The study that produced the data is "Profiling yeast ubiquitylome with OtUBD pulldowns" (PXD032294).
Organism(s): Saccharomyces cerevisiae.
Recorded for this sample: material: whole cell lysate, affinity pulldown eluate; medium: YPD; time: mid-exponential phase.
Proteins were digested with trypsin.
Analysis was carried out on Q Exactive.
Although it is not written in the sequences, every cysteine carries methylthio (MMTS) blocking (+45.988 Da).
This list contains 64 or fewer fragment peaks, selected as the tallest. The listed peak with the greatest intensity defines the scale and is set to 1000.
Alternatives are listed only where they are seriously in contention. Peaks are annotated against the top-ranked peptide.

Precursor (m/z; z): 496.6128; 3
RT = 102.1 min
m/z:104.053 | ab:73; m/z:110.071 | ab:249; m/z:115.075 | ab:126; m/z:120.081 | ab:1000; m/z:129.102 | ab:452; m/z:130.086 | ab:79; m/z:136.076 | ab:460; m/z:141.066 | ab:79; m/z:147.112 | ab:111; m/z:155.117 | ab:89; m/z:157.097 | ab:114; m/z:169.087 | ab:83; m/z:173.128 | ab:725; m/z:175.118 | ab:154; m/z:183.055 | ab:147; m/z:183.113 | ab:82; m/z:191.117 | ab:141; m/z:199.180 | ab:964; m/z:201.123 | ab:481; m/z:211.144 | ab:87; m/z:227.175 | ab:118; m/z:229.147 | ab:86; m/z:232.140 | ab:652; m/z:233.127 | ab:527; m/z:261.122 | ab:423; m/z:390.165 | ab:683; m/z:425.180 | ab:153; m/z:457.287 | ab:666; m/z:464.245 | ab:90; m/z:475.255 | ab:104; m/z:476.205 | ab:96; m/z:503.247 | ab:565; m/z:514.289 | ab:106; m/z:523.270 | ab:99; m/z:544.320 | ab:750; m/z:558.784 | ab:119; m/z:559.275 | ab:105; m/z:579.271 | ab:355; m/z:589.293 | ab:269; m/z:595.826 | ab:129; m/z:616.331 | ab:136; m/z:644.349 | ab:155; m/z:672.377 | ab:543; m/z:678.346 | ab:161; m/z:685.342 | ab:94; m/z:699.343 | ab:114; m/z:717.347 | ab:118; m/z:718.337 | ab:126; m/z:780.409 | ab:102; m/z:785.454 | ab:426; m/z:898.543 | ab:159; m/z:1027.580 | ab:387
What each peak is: {"y1-H2O": 129.102, "y1-NH3": 130.086, "immonium Y": 136.076, "y1": 147.112, "a2": 173.128, "b2-H2O": 183.113, "b2": 201.123, "y4 2+": 229.147, "PYE internal": 390.165, "y4": 457.287, "PYEI internal": 503.247, "y9 2+": 514.289, "y5": 544.320, "y10 2+": 595.826, "PYEIL internal": 616.331, "y11 2+": 644.349, "y6": 672.377, "b6-H2O": 685.342, "y7": 785.454, "y8": 898.543, "y9": 1027.580}
Possible peptides:
1. LSPYEILQSPGRK	99%
Formula: C67H110N18O20 | Precursor mass error: +1.5 ppm | Backbone bonds with an ion: 9 of 12 | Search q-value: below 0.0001 | Protein match: Protein DOA1 (DOA1, P36037) | Protein positions: 324-336